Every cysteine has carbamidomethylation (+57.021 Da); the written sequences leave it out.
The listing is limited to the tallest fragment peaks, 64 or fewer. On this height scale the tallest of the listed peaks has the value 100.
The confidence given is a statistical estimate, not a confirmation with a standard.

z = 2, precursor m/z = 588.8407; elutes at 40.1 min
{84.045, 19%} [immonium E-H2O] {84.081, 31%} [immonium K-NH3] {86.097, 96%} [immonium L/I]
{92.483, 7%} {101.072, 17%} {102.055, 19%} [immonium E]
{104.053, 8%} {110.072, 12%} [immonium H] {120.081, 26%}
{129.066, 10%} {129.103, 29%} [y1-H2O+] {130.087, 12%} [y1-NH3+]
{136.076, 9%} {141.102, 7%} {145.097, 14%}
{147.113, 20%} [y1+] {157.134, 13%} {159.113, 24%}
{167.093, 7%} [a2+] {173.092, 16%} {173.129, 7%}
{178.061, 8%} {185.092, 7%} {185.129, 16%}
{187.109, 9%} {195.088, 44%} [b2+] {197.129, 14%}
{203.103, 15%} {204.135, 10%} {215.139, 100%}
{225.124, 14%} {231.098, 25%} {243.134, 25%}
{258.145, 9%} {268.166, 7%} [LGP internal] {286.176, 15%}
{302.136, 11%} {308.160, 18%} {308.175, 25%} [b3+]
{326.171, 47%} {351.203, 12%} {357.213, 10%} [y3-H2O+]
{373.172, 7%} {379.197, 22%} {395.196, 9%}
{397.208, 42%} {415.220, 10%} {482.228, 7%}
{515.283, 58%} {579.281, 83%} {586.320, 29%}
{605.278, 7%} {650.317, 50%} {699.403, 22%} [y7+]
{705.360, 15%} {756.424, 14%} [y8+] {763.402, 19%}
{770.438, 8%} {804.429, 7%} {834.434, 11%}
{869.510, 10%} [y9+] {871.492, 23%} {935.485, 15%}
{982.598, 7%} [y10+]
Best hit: GHLLGPAGVEVK (90%)
Modified residues: none
Theoretical neutral mass: 1175.6663 Da
Precursor error: +0.5 ppm
Explained intensity: 29%
Bond coverage: 5 of 11
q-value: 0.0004
From protein: Nodal modulator 1 (nomo, A0A8C4IBJ2)
Neutral mass: 1175.667 Da
Order not fixed by the main ion series: G1-H2, P6-V11

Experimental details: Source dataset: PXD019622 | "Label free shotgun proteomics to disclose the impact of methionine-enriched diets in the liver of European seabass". The origin of the sample is Dicentrarchus labrax. Cleavage enzyme: trypsin. Spectra were acquired on Q Exactive.